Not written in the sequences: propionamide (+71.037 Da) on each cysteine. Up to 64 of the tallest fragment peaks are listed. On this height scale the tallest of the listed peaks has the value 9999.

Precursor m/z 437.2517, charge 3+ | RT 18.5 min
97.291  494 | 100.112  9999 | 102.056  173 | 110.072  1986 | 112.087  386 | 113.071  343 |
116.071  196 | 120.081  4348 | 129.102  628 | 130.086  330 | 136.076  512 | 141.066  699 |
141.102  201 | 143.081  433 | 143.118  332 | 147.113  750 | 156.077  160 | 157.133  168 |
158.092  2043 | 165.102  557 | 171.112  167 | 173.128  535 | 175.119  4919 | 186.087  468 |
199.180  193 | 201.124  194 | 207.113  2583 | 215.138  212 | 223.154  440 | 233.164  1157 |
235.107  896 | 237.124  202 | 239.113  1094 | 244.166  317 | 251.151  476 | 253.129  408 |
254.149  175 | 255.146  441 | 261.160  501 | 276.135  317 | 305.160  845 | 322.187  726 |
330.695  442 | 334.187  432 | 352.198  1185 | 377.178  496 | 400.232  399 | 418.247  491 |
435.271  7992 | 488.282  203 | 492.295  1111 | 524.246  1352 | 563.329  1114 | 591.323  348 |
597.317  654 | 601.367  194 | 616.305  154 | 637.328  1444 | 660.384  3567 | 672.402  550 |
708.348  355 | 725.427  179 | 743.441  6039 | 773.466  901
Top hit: NAITHLPAGIFR, 99%
Molecular formula: C60H96N18O15
Monoisotopic mass: 1308.7303 Da
Precursor error: +2.3 ppm
Explained intensity: 52%
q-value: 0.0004
Protein: Carboxypeptidase N subunit 2 (CPN2, P22792)
Protein positions: 323-334
Neutral mass: 1308.733 Da
Peptide ends: one end was not made by the enzyme
Stretches of unproven order: N1-A2, I3-H5
Fragment assignments:
m/z 175.12: y1
m/z 322.19: y2
m/z 435.27: y3
m/z 492.30: y4
m/z 563.33: y5
m/z 660.38: y6
m/z 330.70: y6 2+
m/z 773.47: y7
m/z 186.09: b2
m/z 305.16: y2-NH3
m/z 418.25: y3-NH3
m/z 158.09: a2
m/z 143.12: GI-CO internal
m/z 171.11: GI internal
m/z 215.14: IT internal
m/z 223.15: HL-CO internal
m/z 233.16: IF-CO internal
m/z 239.11: TH internal
m/z 251.15: HL internal
m/z 261.16: IF internal
m/z 334.19: ITH-H2O internal
m/z 352.20: ITH internal
m/z 110.07: imm H
m/z 112.09: imm R-NH3
m/z 120.08: imm F

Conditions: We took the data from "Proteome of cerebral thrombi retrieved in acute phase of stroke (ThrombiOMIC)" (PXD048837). This one is from Homo sapiens. Sample conditions: material: cerebral thrombus; clinical group: acute ischemic stroke with large vessel occlusion; treatment: mechanical thrombectomy; extract: gel portion 130-40 kDa, in-gel tryptic digest. Peptides were produced with trypsin as the protease. The mass spectrometer used was Q Exactive, with HCD as the fragmentation method.